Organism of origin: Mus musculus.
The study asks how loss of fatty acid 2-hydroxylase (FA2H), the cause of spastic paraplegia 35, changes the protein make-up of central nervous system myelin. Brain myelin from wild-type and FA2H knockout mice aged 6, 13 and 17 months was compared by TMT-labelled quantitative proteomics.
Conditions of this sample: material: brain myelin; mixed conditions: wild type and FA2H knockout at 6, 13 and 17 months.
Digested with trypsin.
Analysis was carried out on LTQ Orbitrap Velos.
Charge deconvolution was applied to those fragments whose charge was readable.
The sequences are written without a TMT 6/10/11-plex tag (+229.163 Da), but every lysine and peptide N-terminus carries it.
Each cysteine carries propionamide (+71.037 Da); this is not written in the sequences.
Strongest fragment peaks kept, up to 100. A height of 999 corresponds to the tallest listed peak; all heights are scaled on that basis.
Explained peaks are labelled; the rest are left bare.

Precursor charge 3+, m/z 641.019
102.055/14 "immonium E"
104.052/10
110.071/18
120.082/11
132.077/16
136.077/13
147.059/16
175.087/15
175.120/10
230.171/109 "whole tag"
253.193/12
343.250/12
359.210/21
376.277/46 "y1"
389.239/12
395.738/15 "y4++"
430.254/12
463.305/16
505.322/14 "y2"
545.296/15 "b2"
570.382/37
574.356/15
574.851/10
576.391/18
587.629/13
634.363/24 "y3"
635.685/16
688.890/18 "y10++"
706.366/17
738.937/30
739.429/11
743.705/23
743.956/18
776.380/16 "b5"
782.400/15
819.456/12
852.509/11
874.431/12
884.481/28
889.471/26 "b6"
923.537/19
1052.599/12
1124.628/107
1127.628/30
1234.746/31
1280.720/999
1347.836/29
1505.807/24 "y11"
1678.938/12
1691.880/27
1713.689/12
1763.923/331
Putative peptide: WESGSLLEREEK [high, 90%]
Formula: C79[13C]8H139N19[15N]2O27 | Calculated mass: 1920.0358 Da | Protein's organism: Mus musculus | Residues whose order the peaks leave open: S3-S5, L7-E8